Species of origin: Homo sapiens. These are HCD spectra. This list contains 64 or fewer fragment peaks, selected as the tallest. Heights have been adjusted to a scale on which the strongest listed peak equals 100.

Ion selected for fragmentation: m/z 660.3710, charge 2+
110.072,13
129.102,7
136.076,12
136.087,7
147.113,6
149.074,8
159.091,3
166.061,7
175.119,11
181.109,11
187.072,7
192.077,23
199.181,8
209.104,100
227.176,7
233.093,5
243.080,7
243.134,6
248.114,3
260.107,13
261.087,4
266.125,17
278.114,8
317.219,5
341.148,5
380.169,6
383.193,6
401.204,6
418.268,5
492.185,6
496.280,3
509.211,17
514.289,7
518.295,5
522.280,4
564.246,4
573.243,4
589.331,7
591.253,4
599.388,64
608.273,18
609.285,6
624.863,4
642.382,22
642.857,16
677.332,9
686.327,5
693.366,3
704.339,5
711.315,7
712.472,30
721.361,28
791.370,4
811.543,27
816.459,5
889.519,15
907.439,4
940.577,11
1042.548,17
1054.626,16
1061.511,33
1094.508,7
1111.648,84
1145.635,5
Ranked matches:
- AHGNEVIPTIIR (0.90)
Elemental formula: C58H98N18O17
Theoretical neutral mass: 1318.7357 Da
Source protein: Organic anion transporter 7 (SLC22A9, Q8IVM8)
Precursor neutral mass: 1318.727 Da
Order not fixed by the main ion series: P8-I11
Labelled peaks:
immonium H: 110.072
y(1): 175.119
a(2): 181.109
internal II-CO: 199.181
b(2): 209.104
internal II: 227.176
b(3)-H2O: 248.114
b(3): 266.125
b(4): 380.169
b(5)-NH3: 492.185
b(5): 509.211
b(6)-NH3: 591.253
y(5): 599.388
b(6): 608.273
y(11)++: 624.863
a(7): 693.366
b(7)-NH3: 704.339
y(6): 712.472
b(7): 721.361
y(7): 811.543
y(8): 940.577
y(9): 1054.626
y(10): 1111.648
b(11): 1145.635